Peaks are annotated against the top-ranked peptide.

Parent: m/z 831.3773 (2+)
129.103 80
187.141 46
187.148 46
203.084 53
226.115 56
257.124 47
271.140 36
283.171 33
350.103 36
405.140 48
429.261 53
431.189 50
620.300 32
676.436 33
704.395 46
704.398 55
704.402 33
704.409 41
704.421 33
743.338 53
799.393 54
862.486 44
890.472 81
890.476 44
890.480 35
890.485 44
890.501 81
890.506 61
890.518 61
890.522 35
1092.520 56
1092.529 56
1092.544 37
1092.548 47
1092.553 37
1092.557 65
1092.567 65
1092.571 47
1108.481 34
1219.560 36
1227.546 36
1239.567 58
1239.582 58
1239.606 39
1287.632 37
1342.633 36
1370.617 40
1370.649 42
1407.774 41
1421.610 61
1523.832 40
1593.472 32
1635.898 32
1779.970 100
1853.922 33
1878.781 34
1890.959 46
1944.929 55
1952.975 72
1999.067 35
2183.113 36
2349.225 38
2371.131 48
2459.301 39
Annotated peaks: 704.409: b6, 890.485: b7 +W, 1092.548: b9 +SD, 1239.582: b10 +M(ox), 620.300: b10 2+, 1370.617: b11 +M, 743.338: b12 2+ +D, 405.140: y4-H2O, 187.141: a2, 862.486: a7, 1342.633: a11
Likeliest peptide: TLVRSFWSDM(ox)MDSA
Chance of being right: 0.90
Modifications: oxidation on M10
Calculated mass: 1660.7225 Da
Mass error: +10.5 ppm
Share of listed intensity explained: 16%
Backbone bonds with an ion: 6 of 13
Order not shown by the fragments: T1-F6, S8-D9, S13-A14

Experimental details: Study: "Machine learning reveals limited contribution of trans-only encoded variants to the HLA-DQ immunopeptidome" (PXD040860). The sample was sourced from Homo sapiens. Conditions of this sample: run type: fraction series; strain: IHW09013; material: HLA-homozygous B lymphoblastoid cells; medium: RPMI with 15% fetal bovine serum and sodium pyruvate; extract: HLA-DQ-bound peptides (SPVL3 antibody affinity eluate); fraction: RP-HPLC fraction 26. No protease was used to prepare these peptides. Data acquired on TripleTOF 5600.